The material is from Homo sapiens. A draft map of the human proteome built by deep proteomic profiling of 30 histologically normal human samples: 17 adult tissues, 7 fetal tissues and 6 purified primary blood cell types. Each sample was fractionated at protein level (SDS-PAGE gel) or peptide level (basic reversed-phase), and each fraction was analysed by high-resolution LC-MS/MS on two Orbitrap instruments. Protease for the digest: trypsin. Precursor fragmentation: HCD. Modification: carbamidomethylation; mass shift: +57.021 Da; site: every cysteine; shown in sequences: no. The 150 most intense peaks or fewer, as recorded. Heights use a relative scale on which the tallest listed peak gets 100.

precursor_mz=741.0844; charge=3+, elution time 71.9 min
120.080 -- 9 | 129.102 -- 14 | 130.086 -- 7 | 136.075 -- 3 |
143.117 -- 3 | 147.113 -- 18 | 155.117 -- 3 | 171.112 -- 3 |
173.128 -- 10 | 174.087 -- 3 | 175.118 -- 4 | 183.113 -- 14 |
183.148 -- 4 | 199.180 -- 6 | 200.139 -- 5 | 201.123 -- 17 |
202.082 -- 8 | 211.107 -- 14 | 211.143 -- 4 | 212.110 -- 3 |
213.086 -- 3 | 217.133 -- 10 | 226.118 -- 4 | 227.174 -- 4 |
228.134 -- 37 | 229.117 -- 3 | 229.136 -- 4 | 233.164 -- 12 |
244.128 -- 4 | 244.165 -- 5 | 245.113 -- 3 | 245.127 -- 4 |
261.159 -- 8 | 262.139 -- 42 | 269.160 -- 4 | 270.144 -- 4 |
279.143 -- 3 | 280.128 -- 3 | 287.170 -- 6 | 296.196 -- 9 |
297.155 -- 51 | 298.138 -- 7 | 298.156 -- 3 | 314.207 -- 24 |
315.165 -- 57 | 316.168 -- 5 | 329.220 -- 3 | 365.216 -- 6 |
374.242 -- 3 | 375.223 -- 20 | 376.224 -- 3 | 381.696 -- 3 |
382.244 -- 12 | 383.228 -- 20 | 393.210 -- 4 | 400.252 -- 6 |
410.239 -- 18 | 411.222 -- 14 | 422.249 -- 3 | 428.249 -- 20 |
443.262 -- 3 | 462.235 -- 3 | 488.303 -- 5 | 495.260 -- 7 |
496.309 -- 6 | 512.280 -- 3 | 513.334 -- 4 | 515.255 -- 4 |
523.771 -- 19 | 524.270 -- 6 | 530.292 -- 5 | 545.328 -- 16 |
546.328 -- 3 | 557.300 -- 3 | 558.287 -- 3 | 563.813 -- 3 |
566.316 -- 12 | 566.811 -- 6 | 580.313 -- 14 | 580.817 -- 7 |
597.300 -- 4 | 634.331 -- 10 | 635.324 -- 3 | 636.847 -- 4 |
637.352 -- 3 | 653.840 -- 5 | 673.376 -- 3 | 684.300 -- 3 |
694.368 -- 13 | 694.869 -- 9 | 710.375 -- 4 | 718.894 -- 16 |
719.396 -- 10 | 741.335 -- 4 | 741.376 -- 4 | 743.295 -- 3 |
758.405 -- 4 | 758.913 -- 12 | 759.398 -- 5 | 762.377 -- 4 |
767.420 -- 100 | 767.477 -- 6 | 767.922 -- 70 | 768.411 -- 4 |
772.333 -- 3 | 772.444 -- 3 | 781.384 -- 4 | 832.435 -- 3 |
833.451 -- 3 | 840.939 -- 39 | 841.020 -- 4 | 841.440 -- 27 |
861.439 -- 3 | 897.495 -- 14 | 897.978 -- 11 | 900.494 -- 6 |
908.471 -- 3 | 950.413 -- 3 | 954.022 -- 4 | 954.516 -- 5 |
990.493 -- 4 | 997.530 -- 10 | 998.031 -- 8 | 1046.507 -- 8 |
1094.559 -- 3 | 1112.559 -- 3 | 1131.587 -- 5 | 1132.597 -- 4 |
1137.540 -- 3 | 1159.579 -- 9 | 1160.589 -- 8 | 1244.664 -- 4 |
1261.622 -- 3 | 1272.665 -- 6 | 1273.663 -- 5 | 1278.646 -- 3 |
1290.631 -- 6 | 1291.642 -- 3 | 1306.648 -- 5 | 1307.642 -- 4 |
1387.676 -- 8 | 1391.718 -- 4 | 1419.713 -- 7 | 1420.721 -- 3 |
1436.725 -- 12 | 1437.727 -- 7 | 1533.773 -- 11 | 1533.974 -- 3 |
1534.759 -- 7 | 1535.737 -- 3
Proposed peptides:
1) LNSLLFPPARPDQVQGLIDK (prob. 99%)
Modified residues: none
Molecular formula: C101H165N27O29
Monoisotopic mass: 2220.2267 Da
Mass error: +2.1 ppm
Share of listed intensity explained: 59%
Bond coverage: 10 of 19
Taxon: Homo sapiens
Observed mass: 2220.231 Da
Labelled peaks:
mz,ion
147.11,y1
262.14,y2
375.22,y3
488.30,y4
545.33,y5
718.89,y13++
767.42,y14++
897.50,y16++
228.13,b2
315.17,b3
428.25,b4
129.10,y1-H2O
130.09,y1-NH3
244.13,y2-H2O
245.11,y2-NH3
997.53,y9-H2O
710.38,y13-NH3++
758.91,y14-NH3++
832.44,y15-NH3++
211.11,b2-NH3
297.16,b3-H2O
298.14,b3-NH3
410.24,b4-H2O
411.22,b4-NH3
200.14,a2
287.17,a3
400.25,a4
143.12,internal GL-CO
171.11,internal GL
173.13,internal SL-CO
174.09,internal NS-CO
183.11,internal SL-H2O
199.18,internal LL-CO
201.12,internal SL
202.08,internal NS
213.09,internal PD
217.13,internal FP-CO
227.17,internal LL
229.12,internal ID
233.16,internal LF-CO
245.13,internal FP
261.16,internal LF
296.20,internal SLL-H2O
314.21,internal SLL
374.24,internal LLF
422.25,internal PPAR
634.33,internal PPARPD
120.08,imm(F)
212.11,b2-NH3 13C
229.14,b2 13C
298.16,b3-H2O 13C
316.17,b3 13C
376.22,y3 13C
546.33,y5 13C
719.40,y13++ 13C
767.92,y14++ 13C